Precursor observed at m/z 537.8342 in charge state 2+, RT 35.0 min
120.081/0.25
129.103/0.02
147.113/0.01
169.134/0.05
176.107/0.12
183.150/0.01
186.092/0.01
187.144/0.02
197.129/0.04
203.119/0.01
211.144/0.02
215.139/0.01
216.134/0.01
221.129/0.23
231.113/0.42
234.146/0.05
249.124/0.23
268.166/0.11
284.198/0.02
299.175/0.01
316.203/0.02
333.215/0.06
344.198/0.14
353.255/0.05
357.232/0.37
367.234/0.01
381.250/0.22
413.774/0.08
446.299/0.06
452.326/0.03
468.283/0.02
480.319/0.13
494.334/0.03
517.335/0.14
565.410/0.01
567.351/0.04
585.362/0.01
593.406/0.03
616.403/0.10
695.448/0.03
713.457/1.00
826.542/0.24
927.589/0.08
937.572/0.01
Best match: FTLPVALVSK
ID confidence: secure, 99%
Precursor error: +5.0 ppm | Matched intensity: 92% | Bonds covered: 9 of 9 | Protein: F420-non-reducing hydrogenase subunit (vhuG, Q6LWL4) | Order taken from the database: none
Labelled peaks:
120.081/0.25 <imm. F>
129.103/0.02 <y1-H2O>
147.113/0.01 <y1>
169.134/0.05 <int. PV-CO>
176.107/0.12 <unassigned>
183.150/0.01 <int. LP-CO>
186.092/0.01 <unassigned>
187.144/0.02 <int. TL-CO>
197.129/0.04 <int. PV>
203.119/0.01 <unassigned>
211.144/0.02 <int. LP>
215.139/0.01 <int. TL>
216.134/0.01 <y2-H2O>
221.129/0.23 <a2>
231.113/0.42 <b2-H2O>
234.146/0.05 <y2>
249.124/0.23 <b2>
268.166/0.11 <int. PVA>
284.198/0.02 <int. VAL>
299.175/0.01 <unassigned>
316.203/0.02 <unassigned>
333.215/0.06 <y3>
344.198/0.14 <b3-H2O>
353.255/0.05 <unassigned>
357.232/0.37 <y7 2+>
367.234/0.01 <unassigned>
381.250/0.22 <int. LPVA>
413.774/0.08 <y8 2+>
446.299/0.06 <y4>
452.326/0.03 <unassigned>
468.283/0.02 <unassigned>
480.319/0.13 <int. PVALV>
494.334/0.03 <unassigned>
517.335/0.14 <y5>
565.410/0.01 <unassigned>
567.351/0.04 <int. PVALVS>
585.362/0.01 <unassigned>
593.406/0.03 <unassigned>
616.403/0.10 <y6>
695.448/0.03 <y7-H2O>
713.457/1.00 <y7>
826.542/0.24 <y8>
927.589/0.08 <y9>
937.572/0.01 <unassigned>

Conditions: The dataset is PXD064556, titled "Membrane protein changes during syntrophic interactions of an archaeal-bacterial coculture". Species listed for the study: Nitratidesulfovibrio vulgaris str. Hildenborough and Methanococcus maripaludis S2. Sample details: treatment: monoculture; material: whole cells; medium: CCMA medium, anaerobic, 37 °C; time: stationary phase. Protease used: trypsin. Data were collected with HCD fragmentation on Orbitrap Exploris 480.